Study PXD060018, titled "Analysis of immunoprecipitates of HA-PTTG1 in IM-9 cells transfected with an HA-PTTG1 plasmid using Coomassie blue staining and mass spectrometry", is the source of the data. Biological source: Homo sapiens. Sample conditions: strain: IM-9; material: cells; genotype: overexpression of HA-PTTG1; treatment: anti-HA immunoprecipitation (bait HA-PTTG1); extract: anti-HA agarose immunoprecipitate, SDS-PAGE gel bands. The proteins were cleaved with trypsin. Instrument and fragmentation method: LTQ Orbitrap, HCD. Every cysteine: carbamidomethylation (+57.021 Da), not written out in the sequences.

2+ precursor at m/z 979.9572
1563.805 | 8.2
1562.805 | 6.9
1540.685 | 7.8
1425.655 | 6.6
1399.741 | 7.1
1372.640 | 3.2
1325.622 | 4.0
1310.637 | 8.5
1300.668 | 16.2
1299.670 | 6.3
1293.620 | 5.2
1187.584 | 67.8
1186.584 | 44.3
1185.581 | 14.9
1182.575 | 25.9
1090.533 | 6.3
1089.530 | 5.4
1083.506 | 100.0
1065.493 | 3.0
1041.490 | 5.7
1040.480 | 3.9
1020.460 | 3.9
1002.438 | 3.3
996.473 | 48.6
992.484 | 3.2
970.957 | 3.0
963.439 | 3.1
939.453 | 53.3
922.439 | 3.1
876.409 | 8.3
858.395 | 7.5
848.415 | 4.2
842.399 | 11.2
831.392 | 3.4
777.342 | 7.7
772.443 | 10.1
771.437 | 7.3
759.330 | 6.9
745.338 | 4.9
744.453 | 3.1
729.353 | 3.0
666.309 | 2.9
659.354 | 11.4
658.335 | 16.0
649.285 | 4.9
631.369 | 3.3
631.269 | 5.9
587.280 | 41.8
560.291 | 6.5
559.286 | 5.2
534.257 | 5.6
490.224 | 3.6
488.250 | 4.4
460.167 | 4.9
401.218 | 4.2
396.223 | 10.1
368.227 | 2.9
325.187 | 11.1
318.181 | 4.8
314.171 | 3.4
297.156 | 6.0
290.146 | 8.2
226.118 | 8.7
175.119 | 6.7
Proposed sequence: FGLTDDQVSGPPSAPAEDR - 99%
Modified residues: none
Calculated monoisotopic mass: 1957.9017 Da
Mass error: -1.0 ppm
Share of listed intensity explained: 55%
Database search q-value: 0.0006
From protein: Protein TFG (TFG, Q92734)
Location: 185-203
Organism: Homo sapiens
Observed mass: 1957.900 Da
Peptide ends: one end was not made by the enzyme
Peak identities: 175.119 is y1; 290.146 is y2; 318.181 is b3; 401.218 is b4-H2O; 460.167 is int. TDDQ; 490.224 is y4; 534.257 is b5; 587.280 is y5; 631.269 is b6-H2O; 649.285 is b6; 759.330 is b7-H2O; 777.342 is b7; 842.399 is y8; 848.415 is a8; 858.395 is b8-H2O; 876.409 is b8; 939.453 is y9; 963.439 is b9; 970.957 is p-H2O 2+; 996.473 is y10; 1020.460 is b10; 1065.493 is y11-H2O; 1083.506 is y11; 1182.575 is y12; 1293.620 is y13-NH3; 1310.637 is y13; 1372.640 is b14; 1425.655 is y14; 1540.685 is y15